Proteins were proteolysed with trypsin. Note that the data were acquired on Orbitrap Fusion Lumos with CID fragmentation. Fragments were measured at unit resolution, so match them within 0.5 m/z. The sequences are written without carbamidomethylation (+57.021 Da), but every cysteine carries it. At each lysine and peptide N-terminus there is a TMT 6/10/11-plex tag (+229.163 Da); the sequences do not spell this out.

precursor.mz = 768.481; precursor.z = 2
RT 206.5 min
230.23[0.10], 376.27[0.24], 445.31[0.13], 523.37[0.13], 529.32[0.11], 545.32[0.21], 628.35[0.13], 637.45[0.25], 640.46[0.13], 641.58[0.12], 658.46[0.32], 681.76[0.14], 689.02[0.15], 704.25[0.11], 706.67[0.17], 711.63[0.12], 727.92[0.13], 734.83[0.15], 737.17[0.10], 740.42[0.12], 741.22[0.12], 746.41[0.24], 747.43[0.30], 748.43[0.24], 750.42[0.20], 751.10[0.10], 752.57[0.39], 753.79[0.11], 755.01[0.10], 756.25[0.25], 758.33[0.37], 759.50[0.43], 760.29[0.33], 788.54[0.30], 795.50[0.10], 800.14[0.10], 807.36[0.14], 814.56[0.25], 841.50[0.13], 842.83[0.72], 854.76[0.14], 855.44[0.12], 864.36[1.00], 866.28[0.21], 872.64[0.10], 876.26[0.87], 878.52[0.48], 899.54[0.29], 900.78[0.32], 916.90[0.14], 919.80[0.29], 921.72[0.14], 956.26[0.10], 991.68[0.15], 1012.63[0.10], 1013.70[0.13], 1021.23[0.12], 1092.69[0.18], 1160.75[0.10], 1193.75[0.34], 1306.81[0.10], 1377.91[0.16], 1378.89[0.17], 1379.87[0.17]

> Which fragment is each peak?
m/z 376.27: y(1) +K
m/z 523.37: y(2) +F
m/z 637.45: y(3) +N
m/z 878.52: y(5) +LQ
m/z 991.68: y(6) +I
m/z 1092.69: y(7) +T
m/z 1193.75: y(8) +T
m/z 545.32: b(3) +LTT
m/z 658.46: b(4) +I
m/z 899.54: b(6) +LQ
m/z 1013.70: b(7) +N
m/z 1160.75: b(8) +F
m/z 640.46: b(4)-H2O
m/z 759.50: precursor-H2O(2+)

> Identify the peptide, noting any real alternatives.
  LTTILQNFK	very high

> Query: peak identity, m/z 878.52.
The m/z 878.52 peak is y(5), meaning the last 5 residues (LQNFK), charge 1+.

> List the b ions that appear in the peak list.
b3, b4, b6, b7 and b8.